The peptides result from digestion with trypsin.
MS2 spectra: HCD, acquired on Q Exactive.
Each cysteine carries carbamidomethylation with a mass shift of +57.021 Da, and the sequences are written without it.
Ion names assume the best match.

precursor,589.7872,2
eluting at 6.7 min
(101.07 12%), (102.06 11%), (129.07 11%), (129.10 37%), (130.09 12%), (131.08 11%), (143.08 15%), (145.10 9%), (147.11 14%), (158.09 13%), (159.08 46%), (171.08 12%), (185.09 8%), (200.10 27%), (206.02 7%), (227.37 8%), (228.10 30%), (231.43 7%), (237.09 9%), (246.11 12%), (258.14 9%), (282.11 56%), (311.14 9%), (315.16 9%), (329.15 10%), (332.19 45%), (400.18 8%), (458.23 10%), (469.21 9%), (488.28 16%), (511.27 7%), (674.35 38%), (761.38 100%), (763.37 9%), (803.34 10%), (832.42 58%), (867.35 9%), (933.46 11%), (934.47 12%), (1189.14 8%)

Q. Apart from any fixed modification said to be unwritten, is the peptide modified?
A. No, none to report.

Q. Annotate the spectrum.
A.
y1 +K	147.11
y3 +GQ	332.19
y5 +GV	488.28
y7 +GE	674.35
y8 +S	761.38
y9 +A	832.42
y10 +T	933.46
b2 +TG	159.08
b3 +S	246.11
y1-18	129.10
y1-17	130.09
y2-17	258.14
y3-17	315.16
y10-18^2+	458.23
b3-18	228.10
b4-18	329.15
b5-18	400.18
a2	131.08
immonium Q	101.07
immonium E	102.06
y10 iso1	934.47

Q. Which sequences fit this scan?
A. TGSTASGEGVGQK
ID confidence: 99%

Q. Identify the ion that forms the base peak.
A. m/z 761.38 is due to y8, that is, the last 8 residues (SGEGVGQK), charge 1+.

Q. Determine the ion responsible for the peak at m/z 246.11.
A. The annotation at m/z 246.11 is b3, which stands for the first 3 residues (TGS), charge 1+.

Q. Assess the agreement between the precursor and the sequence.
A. The calculated m/z comes out at 589.7860, for an error of +2.0 ppm.